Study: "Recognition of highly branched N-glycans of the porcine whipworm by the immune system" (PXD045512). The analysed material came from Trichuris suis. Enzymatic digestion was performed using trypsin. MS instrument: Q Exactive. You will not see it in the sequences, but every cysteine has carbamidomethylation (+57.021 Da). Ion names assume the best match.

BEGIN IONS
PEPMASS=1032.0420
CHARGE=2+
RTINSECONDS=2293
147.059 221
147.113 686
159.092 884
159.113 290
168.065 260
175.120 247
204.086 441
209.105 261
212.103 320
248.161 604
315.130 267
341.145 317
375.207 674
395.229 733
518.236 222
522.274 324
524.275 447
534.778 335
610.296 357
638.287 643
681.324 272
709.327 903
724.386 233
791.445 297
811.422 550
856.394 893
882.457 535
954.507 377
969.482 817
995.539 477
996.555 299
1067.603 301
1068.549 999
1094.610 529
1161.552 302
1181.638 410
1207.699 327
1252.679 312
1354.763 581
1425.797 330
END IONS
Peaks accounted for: 147.11 y1; 248.16 y2; 395.23 y3; 524.28 y4; 724.39 y6; 811.42 y7; 882.46 y8; 995.54 y9; 1094.61 y10; 1207.70 y11; 1354.76 y12; 1425.80 y13; 638.29 b6; 709.33 b7; 856.39 b8; 969.48 b9; 1068.55 b10; 534.78 b10^2; 1181.64 b11; 1252.68 b12; 159.11 a2; 610.30 a6; 209.11 internal HA; 315.13 internal QGE
First choice: SVQGEHAFIVLASSLEFTK [99%]
Modifications: none
Theoretical neutral mass: 2062.0735 Da
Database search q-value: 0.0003
Measured neutral mass: 2062.069 Da